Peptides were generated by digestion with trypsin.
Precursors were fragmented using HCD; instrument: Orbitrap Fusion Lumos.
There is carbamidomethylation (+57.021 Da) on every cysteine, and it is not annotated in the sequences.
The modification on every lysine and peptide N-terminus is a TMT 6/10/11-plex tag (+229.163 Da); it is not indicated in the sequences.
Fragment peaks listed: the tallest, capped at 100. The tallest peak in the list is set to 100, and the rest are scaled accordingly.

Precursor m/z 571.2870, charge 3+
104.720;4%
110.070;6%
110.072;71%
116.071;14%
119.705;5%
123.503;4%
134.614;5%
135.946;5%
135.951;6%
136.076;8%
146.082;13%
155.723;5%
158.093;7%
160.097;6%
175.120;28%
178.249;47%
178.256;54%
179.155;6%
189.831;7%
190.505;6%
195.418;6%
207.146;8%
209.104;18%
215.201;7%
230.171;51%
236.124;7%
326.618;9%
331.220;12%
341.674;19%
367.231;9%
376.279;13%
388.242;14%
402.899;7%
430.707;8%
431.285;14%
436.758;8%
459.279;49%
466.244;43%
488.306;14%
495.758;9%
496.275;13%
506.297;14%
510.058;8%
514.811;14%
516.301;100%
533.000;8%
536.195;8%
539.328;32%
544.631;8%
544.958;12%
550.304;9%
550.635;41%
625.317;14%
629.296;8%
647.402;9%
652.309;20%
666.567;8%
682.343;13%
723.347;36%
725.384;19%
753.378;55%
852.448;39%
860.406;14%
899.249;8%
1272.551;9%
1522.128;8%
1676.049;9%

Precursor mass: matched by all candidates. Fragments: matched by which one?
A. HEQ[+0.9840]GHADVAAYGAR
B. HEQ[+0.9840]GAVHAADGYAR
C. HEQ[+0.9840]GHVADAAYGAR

B fits best. b and y ions with a match: 7 for A, 13 for B and 8 for C.

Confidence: secure, 99%
Marked peaks:
H immonium	110.07
Y immonium	136.08
y1-17	158.09
y1	175.12
cleaved tag	230.17
b4^2	341.67
b1	367.23
y8^2	430.71
y4	466.24
b2	496.28
b3	625.32
y6	652.31
b4	682.34
y7	723.35
a5	725.38
b5	753.38
b6	852.45
y8	860.41